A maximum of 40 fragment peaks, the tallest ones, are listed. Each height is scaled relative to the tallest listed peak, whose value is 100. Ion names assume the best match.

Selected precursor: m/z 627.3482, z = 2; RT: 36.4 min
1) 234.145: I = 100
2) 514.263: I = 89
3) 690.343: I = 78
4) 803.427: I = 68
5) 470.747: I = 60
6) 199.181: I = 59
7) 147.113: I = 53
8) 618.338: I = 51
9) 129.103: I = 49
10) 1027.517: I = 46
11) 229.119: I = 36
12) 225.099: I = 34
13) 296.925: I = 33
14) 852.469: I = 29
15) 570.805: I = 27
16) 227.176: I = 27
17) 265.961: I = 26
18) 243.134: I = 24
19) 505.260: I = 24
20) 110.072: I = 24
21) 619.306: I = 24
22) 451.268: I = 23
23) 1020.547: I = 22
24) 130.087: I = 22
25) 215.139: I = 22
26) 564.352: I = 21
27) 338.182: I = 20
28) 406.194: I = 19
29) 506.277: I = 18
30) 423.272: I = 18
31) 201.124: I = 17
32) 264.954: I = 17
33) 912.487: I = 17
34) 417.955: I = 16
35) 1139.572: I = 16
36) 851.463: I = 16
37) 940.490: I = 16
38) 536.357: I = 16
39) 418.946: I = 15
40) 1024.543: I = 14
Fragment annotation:
mz,ion
110.072,imm(H)
129.103,y(1)-H2O
130.087,y(1)-NH3
147.113,y(1)
199.181,a(2)
201.124,internal LS
225.099,internal SH
227.176,b(2)
234.145,y(2)
338.182,internal LSH
406.194,y(4)
423.272,a(4)
451.268,b(4)
470.747,y(9)²⁺
505.260,y(5)
514.263,y(10)²⁺
536.357,a(5)
564.352,b(5)
570.805,y(11)²⁺
618.338,precursor-H2O²⁺
619.306,y(6)
690.343,y(7)
803.427,y(8)
940.490,y(9)
1020.547,b(10)
1027.517,y(10)
Best candidate: LLSHLANVGDSK
Est. probability: 0.99
Modified residues: none; Formula: C54H92N16O18; Calculated mass: 1252.6776 Da; Error: +3.4 ppm; Matched intensity: 77%; Protein match: Homocysteine synthase (KB449_21880, A0ABT6TLA0); Residues: 364-375; Observed mass: 1252.682 Da

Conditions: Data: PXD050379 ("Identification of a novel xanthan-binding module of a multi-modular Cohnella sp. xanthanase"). The material is from Cohnella sp. Sample conditions: strain: 56 VKM B-36720; genome: JAZDQE000000000; material: culture supernatant (secretome); extract: in-gel tryptic digest. The protein sample was treated with trypsin for digestion. Precursors were fragmented using HCD; instrument: Q Exactive HF.